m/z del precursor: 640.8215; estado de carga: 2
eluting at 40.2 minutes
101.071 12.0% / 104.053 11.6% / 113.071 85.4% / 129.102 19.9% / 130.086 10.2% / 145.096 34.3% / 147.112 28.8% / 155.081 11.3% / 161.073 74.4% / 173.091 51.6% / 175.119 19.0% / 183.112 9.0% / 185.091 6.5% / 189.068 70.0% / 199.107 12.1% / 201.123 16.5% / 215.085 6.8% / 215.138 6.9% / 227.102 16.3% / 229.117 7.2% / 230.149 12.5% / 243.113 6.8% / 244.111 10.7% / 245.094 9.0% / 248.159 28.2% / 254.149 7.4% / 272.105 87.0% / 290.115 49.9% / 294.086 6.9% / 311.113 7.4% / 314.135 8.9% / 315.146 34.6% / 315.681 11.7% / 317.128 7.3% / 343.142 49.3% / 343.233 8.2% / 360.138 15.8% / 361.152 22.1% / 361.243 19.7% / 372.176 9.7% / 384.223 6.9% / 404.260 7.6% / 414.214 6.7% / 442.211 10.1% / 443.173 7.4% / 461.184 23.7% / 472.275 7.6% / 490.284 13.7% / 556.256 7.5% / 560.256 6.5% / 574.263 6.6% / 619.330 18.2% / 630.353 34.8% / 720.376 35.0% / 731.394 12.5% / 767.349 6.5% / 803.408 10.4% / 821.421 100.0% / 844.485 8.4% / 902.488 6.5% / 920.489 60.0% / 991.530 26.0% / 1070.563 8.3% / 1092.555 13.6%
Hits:
1. GMTAVTTEELTK [very high, 99%]
Modifications: none
Elemental formula: C53H93N13O21S
Mass error: -3.5 ppm
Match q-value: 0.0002
Protein match: Large ribosomal subunit protein uL2 (rplB, A0A0K2GAK5)
Residues: 15-26
Assigned peaks:
  147.112 y1
  248.159 y2
  361.243 y3
  490.284 y4
  619.330 y5
  720.376 y6
  821.421 y7
  920.489 y8
  991.530 y9
  189.068 b2
  290.115 b3
  361.152 b4
  129.102 y1-H2O
  130.086 y1-NH3
  230.149 y2-H2O
  343.233 y3-H2O
  472.275 y4-H2O
  803.408 y7-H2O
  272.105 b3-H2O
  343.142 b4-H2O
  442.211 b5-H2O
  161.073 a2
  145.096 internal TA-CO
  155.081 internal TA-H2O
  173.091 internal TA
  183.112 internal VT-H2O
  201.123 internal VT
  215.138 internal LT
  360.138 internal TEE
  372.176 internal EEL
  461.184 internal TTEE
  104.053 imm(M)

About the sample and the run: Species sampled: Nitrospira moscoviensis. The sample: run type: fraction series; strain: M-1; genome: NZ_CP011801.1; material: cells; medium: NOB mineral salts medium with nitrite; setting: membrane bioreactor, steady state; extract: soluble protein fraction, high pH reversed-phase fractionated; fraction: high pH fraction 2. The proteins underwent trypsin digestion. Instrument for these spectra: Q Exactive.